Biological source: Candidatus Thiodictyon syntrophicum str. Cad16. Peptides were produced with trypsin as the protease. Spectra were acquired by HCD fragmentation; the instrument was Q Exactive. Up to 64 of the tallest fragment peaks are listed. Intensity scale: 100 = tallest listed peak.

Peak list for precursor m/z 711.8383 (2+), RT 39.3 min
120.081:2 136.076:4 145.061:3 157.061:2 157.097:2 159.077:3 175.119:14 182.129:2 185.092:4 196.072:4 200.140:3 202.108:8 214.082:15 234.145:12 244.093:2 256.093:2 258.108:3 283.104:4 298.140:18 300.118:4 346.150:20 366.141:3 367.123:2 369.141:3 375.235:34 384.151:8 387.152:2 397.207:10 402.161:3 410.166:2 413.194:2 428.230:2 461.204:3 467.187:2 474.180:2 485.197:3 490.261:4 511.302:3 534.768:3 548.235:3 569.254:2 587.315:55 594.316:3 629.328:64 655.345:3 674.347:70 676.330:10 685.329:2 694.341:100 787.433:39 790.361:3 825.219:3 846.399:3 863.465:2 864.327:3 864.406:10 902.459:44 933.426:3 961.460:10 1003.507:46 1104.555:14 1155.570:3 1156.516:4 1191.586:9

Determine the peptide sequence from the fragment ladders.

Precursor (2+) at m/z 711.8383: neutral mass 1421.662 Da.

Reading from the C-terminal end, the y series starts at water plus a proton (19.018):
y1 175.119: +156.101 = R
y3 375.235: +200.116 = tentatively L/I + S, or T + V, order unknown
y4 490.261: +115.026 = D
y5 587.315: +97.054 = P
y6 674.347: +87.032 = S
y7 787.433: +113.086 = L/I
y8 902.459: +115.026 = D
y9 1003.507: +101.048 = T
y10 1104.555: +101.048 = T
y11 1191.586: +87.031 = S
The whole peptide (MH+) lies 231.08 above the last y ion, matching tentatively C + Q, order unknown

Series: b; read from: N-terminus; start: a proton (1.007):
b2 145.061: +144.054 = tentatively G + S, order unknown
b(n) 933.426: +788.365 = a stretch of undetermined residues

b 145.061 plus y 1191.586 differs from the neutral mass plus two protons by 87.03 = S

Putting the steps together: <gap 144.054>SSTTDLSPD<gap 200.116>R. This is not a full sequence. L stands for leucine or isoleucine, which have the same mass.

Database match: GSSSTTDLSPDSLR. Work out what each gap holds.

144.054 Da is GS, whose residues add up to 144.053.
200.116 Da is SL, whose residues add up to 200.116.
Peptide mass: 1421.663 Da (calculated).

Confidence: 0.99
Assigned peaks: y6 at 674.347, y5 at 587.315, y9 at 1003.507, y8 at 902.459, y7 at 787.433, y3 at 375.235, b3-H2O at 214.082, y10 at 1104.555, y1 at 175.119, y11 at 1191.586, int(SP) at 185.092, y4 at 490.261, int(SPD) at 300.118, b2 at 145.061, b5-H2O at 402.161, b10 at 933.426, int(SPDS) at 387.152, int(SP-CO) at 157.097